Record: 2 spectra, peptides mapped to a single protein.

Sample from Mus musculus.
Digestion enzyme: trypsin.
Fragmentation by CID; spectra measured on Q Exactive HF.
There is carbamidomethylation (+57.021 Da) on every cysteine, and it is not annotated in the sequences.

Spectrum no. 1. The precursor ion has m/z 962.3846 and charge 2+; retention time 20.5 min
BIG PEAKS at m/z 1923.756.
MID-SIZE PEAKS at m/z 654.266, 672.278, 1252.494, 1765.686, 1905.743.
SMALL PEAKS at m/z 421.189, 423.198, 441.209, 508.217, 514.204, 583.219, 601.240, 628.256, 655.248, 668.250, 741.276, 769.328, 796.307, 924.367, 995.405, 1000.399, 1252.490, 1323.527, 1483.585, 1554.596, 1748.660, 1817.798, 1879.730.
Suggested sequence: GTPNACAPCAGAGACSGGCK (0.99)
Fragment annotation: 421.189 [y4]; 423.198 [b5-H2O]; 441.209 [b5]; 508.217 [y5]; 514.204 [PNACA internal]; 601.240 [b6]; 654.266 [b7-H2O]; 655.248 [b7-NH3]; 668.250 [y6]; 672.278 [b7]; 769.328 [b8]; 796.307 [y8]; 924.367 [y10]; 995.405 [y11]; 1000.399 [b10]; 1252.490 [y13]; 1323.527 [y14]; 1554.596 [y16]; 1748.660 [y18-NH3]; 1765.686 [y18]; 1923.756 [precursor]

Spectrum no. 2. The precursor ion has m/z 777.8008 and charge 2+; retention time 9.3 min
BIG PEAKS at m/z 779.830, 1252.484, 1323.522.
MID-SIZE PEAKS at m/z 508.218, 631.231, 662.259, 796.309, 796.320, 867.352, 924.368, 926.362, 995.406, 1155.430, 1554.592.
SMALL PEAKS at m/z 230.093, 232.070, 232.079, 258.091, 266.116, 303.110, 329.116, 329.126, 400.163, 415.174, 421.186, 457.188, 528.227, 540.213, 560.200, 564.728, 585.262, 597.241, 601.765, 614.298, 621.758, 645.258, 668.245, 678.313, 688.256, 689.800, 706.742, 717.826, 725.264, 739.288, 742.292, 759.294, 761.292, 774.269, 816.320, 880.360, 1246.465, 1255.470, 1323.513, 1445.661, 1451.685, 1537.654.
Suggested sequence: ACAPCAGAGACSGGCK (0.99)
Fragment annotation: 232.079 [b2]; 258.091 [PC internal]; 303.110 [b3]; 329.126 [CAP internal]; 400.163 [b4]; 421.186 [y4]; 457.188 [PCAGA internal]; 508.218 [y5]; 560.200 [b5]; 631.231 [b6]; 662.259 [y14^2+]; 668.245 [y6]; 688.256 [b7]; 739.288 [y7]; 742.292 [y15^2+]; 759.294 [b8]; 796.309 [y8]; 816.320 [b9]; 867.352 [y9]; 924.368 [y10]; 995.406 [y11]; 1155.430 [y12]; 1252.484 [y13]; 1323.522 [y14]; 1554.592 [precursor]

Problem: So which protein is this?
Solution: Keratin, type II cuticular Hb6 (Krt86, P97861).

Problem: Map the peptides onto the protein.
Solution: GTPNACAPCAGAGACSGGCK (465-484), ACAPCAGAGACSGGCK (469-484).

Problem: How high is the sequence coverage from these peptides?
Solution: 20 of 486 residues; coverage 4%.